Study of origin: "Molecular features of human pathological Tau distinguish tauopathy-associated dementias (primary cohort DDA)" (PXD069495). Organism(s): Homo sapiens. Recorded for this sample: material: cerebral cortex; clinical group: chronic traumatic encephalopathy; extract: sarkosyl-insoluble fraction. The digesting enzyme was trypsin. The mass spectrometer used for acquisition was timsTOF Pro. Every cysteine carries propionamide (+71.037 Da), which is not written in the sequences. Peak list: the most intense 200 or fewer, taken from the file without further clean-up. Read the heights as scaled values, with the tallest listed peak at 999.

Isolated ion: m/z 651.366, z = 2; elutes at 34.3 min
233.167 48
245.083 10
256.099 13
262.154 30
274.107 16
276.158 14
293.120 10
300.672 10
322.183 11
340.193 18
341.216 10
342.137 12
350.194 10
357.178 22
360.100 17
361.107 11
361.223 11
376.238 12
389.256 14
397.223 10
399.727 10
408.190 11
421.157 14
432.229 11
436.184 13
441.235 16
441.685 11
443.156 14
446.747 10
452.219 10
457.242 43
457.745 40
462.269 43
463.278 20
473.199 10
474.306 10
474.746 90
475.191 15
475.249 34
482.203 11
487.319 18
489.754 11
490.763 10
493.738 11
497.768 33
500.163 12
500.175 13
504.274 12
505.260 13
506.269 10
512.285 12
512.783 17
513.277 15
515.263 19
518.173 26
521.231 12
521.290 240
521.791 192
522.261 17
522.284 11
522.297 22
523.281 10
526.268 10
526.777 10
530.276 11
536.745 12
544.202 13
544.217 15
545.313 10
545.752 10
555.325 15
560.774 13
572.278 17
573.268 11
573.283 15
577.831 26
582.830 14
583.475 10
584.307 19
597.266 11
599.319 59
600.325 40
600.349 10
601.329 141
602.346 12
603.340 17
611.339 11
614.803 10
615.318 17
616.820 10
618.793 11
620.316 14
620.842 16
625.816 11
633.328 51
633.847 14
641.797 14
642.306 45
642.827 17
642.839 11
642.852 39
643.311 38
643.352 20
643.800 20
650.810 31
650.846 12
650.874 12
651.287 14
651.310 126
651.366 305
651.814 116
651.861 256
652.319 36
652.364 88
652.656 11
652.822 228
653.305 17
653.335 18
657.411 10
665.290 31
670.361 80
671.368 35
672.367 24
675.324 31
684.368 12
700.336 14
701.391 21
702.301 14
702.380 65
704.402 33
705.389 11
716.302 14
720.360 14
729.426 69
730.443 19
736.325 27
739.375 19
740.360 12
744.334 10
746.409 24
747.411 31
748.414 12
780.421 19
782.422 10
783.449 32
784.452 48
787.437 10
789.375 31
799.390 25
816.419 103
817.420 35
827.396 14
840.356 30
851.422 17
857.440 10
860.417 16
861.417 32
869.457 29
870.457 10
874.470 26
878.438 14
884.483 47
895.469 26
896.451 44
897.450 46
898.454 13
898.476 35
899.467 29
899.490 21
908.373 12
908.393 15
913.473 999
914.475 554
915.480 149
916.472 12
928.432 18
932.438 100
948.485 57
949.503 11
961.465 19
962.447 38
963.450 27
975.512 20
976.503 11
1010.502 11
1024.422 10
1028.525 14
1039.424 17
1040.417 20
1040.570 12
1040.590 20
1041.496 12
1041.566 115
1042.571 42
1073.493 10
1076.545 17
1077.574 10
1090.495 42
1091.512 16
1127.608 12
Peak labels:
233.17	a_2
262.15	y_2
389.26	b_3
399.73	b_7(2+)
441.24	int TPLE
457.24	y_8(2+)
457.75	y_8(2+) iso1
504.27	y_4
512.29	b_9-NH3(2+)
512.78	y_9-NH3(2+)
521.29	y_9(2+)
521.79	y_9(2+) iso1
522.30	y_9(2+) iso2
577.83	y_10(2+)
584.31	y_5-NH3
600.35	b_5
601.33	y_5
642.85	precursor-NH3(2+)
643.35	precursor-NH3(2+) iso1
651.37	precursor(2+)
684.37	b_6-NH3
701.39	b_6
702.38	y_6
799.39	y_7-NH3
816.42	y_7
817.42	y_7 iso1
895.47	y_8-H2O
896.45	y_8-NH3
897.45	y_8-NH3 iso1
898.45	y_8-NH3 iso2
913.47	y_8
914.48	y_8 iso1
915.48	y_8 iso2
1040.59	b_9
1041.57	y_9
1042.57	y_9 iso1
1127.61	b_10
Candidate: FLKPNTPLESR
Confidence: very strong
Runners-up: none in contention
Modified residues: none | Formula: C59H96N16O17 | Explained intensity: 47% | Bonds covered: 9 of 10 | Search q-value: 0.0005 | Protein: ELMO domain-containing protein 1 (ELMOD1, Q8N336) | Residues: 144-154 | Protein's organism: Homo sapiens | Neutral mass: 1300.717 Da
Probable second peptide in the scan: YTMGDAPDYDR (2+, m/z 652.27): y_5 665.29, y_6 736.33, y_8 908.37, y_9 1039.42